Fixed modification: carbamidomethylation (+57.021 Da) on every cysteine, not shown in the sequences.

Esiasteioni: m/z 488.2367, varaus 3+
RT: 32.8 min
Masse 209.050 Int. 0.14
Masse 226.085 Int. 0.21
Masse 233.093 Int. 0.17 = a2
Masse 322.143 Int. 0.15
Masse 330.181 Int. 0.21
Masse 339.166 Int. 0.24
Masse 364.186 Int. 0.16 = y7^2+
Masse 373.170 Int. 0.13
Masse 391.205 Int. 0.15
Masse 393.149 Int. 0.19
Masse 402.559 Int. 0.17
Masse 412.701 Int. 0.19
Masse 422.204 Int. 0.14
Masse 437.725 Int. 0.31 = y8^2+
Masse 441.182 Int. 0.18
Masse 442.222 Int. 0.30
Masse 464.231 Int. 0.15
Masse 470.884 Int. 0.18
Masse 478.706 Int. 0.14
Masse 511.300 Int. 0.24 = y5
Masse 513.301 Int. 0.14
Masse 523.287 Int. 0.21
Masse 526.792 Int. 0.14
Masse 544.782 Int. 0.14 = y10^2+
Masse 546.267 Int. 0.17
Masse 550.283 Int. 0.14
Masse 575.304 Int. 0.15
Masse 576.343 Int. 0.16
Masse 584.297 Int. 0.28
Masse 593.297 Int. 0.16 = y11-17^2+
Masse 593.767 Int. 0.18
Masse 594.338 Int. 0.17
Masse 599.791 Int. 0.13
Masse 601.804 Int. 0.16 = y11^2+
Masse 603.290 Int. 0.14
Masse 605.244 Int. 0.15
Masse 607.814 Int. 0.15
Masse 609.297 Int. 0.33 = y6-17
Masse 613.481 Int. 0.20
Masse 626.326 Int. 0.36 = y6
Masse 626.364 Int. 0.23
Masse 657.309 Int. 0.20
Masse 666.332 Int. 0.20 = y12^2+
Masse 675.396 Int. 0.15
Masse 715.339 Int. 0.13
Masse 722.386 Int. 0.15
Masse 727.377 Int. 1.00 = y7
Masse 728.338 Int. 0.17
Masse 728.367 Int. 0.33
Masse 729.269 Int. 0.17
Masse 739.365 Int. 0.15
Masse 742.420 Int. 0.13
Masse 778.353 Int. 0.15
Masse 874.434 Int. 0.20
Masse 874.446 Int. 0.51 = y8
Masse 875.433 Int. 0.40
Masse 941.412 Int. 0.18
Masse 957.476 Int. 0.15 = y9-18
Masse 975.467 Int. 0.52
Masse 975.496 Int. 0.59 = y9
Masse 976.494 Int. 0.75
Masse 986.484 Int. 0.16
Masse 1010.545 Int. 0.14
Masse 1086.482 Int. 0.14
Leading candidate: MENITFTDHAGVK
P(correct): 0.99
Modified residues: none
Formula: C63H99N17O21S
Precursor mass error: -2.7 ppm
Source protein: Serine aminopeptidase S33 domain-containing protein (NEF87_003948, A0ABY6HVW9)
Observed mass: 1461.688 Da

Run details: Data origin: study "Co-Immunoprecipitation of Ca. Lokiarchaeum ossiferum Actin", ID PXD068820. Derived from Candidatus Lokiarchaeum ossiferum. Sample details: material: formaldehyde-crosslinked cell lysate; treatment: anti-Lokiactin antibody pull-down; extract: immunoprecipitation, on-bead digest. Protease used: trypsin. Spectra were acquired on timsTOF HT.